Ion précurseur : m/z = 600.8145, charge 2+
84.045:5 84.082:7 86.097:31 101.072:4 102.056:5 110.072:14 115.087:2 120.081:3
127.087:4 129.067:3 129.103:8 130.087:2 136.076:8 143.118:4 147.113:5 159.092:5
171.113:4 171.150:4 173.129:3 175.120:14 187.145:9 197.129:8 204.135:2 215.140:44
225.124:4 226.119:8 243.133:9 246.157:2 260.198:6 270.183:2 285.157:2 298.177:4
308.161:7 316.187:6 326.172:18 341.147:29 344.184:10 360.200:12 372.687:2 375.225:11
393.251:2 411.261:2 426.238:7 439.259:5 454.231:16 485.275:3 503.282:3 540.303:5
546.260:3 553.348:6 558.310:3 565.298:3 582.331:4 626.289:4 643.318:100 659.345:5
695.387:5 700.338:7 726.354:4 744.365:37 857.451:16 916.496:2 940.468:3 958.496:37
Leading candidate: EITLTPADNAR
Reliability: 99%
Formula: C50H85N15O19
Mass error: -0.1 ppm
Matched intensity: 61%
Cleavages seen: 8 of 10
From protein: PhoH-like protein (HWQ14_21115, A0A7H8UK33)
Organism: Enterobacter cloacae
Residues whose order the peaks leave open: E1-I2, A7-D8
Matched peaks:
84.045 imm. E-H2O
86.097 imm. L/I
102.056 a1
175.120 y1
215.140 a2
225.124 b2-H2O
243.133 b2
246.157 y2
316.187 a3
326.172 b3-H2O
344.184 b3
360.200 y3
372.687 y7++
439.259 b4-H2O
540.303 b5-H2O
546.260 y5
558.310 b5
626.289 y6-NH3
643.318 y6
726.354 y7-H2O
744.365 y7
857.451 y8
958.496 y9

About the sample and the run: The material is from Enterobacter cloacae. Recorded for this sample: strain: ATCC 23355; material: cell lysate; extract: streptavidin enrichment of click-labelled proteins. Proteins were cut into peptides with trypsin. MS/MS acquired on Q Exactive Plus. Peaks come from MaxQuant's processed lists, in which most multiply charged fragments are given as 1+.